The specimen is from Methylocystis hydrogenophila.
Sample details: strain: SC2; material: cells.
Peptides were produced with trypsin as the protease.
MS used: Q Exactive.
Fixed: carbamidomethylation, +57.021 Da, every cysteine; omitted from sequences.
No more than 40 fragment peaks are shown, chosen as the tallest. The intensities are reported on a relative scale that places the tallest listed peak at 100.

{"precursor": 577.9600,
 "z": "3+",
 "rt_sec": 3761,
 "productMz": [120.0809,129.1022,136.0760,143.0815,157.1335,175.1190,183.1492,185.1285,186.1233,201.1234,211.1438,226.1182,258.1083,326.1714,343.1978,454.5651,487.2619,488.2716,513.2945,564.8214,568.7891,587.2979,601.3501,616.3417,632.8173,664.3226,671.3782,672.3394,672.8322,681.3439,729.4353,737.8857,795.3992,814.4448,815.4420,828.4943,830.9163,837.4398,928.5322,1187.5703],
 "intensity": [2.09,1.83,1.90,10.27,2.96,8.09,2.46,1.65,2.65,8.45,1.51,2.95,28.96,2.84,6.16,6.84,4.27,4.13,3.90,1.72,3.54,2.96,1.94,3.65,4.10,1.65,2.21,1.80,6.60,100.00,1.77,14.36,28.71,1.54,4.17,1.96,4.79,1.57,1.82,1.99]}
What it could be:
  AADIPQSFREELAER (0.99)
PTMs: none; Mass error: -0.3 ppm; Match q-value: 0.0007; Protein: Phosphoenolpyruvate carboxylase (ppc, A0A3G8M6Q0); Measured neutral mass: 1730.858 Da; Order not shown by the fragments: S7-E14
Explained peaks:
681.3439: y11(2+)
258.1083: b3
795.3992: y13(2+)
737.8857: y12(2+)
143.0815: b2
175.1190: y1
672.8322: y11-NH3(2+)
830.9163: y14(2+)
632.8173: y10(2+)
568.7891: y9(2+)
157.1335: internal LA-CO
226.1182: internal PQ
326.1714: internal DIP
183.1492: internal IP-CO
120.0809: imm F
672.3394: y11-H2O(2+)
185.1285: internal LA
211.1438: internal IP